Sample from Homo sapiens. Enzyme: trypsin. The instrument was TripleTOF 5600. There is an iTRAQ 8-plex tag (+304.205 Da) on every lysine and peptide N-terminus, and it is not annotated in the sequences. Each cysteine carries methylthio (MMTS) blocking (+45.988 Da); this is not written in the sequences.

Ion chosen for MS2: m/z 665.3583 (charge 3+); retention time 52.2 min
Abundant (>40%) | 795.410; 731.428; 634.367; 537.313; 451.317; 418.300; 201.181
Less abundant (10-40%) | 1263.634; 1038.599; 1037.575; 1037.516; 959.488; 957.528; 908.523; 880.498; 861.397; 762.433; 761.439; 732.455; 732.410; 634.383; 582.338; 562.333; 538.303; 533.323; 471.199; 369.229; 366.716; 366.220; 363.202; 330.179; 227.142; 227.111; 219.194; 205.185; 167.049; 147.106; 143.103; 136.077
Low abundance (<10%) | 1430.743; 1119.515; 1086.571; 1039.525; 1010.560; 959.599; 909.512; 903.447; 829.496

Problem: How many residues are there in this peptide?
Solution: 15 residues long.

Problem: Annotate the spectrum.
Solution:
  366.220 y7^2
  369.229 y3
  418.300 b1
  533.323 b2
  537.313 y5
  634.367 y6
  731.428 y7
  795.410 b4
  908.523 b5
  957.528 y9
  1086.571 y10
  1263.634 b8

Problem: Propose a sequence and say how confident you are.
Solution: LDFDLEPEPPPAPPR
Probability correct: 99%

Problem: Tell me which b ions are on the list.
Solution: b1, b2, b4, b5 and b8.

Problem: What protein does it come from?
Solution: Serine/threonine-protein kinase N2 (PKN2, Q16513), residues 566 to 580.